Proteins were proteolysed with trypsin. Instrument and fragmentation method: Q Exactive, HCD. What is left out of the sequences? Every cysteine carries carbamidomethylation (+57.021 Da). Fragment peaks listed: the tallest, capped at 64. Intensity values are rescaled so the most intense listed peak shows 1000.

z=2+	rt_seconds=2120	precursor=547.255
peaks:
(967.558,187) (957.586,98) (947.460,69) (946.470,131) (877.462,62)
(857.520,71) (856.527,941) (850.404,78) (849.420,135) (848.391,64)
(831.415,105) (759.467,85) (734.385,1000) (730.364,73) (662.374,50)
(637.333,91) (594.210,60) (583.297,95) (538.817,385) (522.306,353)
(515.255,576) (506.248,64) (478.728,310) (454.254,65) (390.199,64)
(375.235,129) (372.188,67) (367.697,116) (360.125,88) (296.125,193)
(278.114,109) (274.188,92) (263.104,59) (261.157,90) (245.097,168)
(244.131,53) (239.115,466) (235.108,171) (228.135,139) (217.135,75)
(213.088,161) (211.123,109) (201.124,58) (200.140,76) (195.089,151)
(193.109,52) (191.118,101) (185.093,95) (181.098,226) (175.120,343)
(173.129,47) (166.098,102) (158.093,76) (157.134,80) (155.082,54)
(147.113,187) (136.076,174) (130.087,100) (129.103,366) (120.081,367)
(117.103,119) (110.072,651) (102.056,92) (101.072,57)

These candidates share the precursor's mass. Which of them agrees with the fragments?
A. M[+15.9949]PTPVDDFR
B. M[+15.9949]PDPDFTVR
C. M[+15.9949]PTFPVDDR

Candidate B, M[+15.9949]PDPDFTVR. Compare the matched b and y ions: 4 for A, 11 for B and 4 for C.

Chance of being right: 99%
Identified fragments: 734.385: y6+, 515.255: precursor-CH4SO++, 120.081: F immonium, 522.306: y4+, 175.120: y1+, 181.098: b2-CH4SO+, 296.125: b3-CH4SO+, 245.097: b2+, 849.420: y7+, 946.470: y8+, 375.235: y3+, 367.697: y6++, 274.188: y2+, 637.333: y5+, 360.125: b3+, 158.093: y1-NH3+